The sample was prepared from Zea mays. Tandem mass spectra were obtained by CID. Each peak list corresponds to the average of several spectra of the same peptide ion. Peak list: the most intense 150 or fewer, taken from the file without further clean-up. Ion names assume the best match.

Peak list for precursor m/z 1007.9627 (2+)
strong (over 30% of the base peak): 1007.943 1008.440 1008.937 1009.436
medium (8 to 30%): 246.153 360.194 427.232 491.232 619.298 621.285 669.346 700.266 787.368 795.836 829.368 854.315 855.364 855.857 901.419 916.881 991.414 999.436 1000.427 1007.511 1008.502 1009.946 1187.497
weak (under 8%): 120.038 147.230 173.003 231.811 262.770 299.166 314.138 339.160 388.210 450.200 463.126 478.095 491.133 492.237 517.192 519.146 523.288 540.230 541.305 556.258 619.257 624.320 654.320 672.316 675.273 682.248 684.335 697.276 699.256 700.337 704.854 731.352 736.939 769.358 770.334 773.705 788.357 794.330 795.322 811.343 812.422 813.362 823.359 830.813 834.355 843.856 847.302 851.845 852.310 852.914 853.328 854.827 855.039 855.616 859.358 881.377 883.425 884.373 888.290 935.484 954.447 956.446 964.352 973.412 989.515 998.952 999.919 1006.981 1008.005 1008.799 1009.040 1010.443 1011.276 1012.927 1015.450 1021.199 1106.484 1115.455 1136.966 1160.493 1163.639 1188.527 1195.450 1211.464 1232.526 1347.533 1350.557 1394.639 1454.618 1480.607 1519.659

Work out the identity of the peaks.
246.153 y2
299.166 b3
339.160 b4-NH3
360.194 y3
427.232 b5
491.232 y4
492.237 y4+i
517.192 LEC[Carbamidomethyl]N internal
523.288 b6-NH3
619.298 y5
669.346 b7
770.334 y7-NH3
787.368 y7
829.368 b8
884.373 y8-NH3
901.419 y8
998.952 parent-H2O^2
999.436 parent-NH3^2
1007.943 parent^2
1015.450 y9
1211.464 b12-NH3

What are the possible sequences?
  AINGALEC[Carbamidomethyl]NGNNPAQMNAR (99%)

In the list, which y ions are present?
y2, y3, y4, y5, y7, y8 and y9.

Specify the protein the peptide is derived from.
Endochitinase A (CHIA, P29022), residues 241 to 259.